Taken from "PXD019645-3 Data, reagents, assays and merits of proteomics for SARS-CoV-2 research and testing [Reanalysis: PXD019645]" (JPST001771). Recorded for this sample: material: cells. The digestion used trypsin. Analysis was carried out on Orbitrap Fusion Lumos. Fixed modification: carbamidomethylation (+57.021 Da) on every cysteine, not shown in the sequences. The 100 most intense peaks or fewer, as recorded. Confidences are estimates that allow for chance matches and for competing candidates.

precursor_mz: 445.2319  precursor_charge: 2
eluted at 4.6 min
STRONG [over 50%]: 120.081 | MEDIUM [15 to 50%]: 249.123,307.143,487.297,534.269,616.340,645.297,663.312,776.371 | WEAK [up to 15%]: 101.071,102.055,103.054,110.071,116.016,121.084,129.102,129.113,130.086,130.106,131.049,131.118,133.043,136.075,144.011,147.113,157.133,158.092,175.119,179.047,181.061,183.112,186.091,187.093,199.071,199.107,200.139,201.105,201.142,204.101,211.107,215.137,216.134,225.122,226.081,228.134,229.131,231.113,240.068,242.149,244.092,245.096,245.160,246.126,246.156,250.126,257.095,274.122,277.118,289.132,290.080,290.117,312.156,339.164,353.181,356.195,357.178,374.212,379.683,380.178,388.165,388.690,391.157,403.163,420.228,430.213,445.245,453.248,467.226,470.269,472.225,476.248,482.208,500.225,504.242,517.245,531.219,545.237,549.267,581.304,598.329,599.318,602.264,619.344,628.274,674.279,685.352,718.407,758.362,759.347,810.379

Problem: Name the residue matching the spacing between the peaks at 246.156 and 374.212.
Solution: The gap comes to 128.056. The residue that fits is glutamine (Q), residue mass 128.059.

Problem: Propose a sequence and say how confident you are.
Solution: ICELQAR
Conf.: 0.99

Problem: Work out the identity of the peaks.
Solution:
Q immonium: 101.071
E immonium: 102.055
R immonium: 129.113
C(cam) immonium: 133.043
y1-NH3: 158.092
y1: 175.119
y2-NH3: 229.131
a2: 246.126
y2: 246.156
b2: 274.122
y3: 374.212
y6-H2O²⁺: 379.683
y6-NH3²⁺: 380.178
y6²⁺: 388.690
b3: 403.163
y4-NH3: 470.269
y4: 487.297
internal-CELQ: 531.219
y5-H2O: 598.329
y5-NH3: 599.318
y5: 616.340
y6-H2O: 758.362
y6-NH3: 759.347
y6: 776.371

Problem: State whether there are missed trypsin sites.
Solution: Missed sites: 0.

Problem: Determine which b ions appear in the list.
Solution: b2 and b3.

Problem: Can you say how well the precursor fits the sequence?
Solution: Referenced to the computed m/z of 445.2316, the error is +0.6 ppm.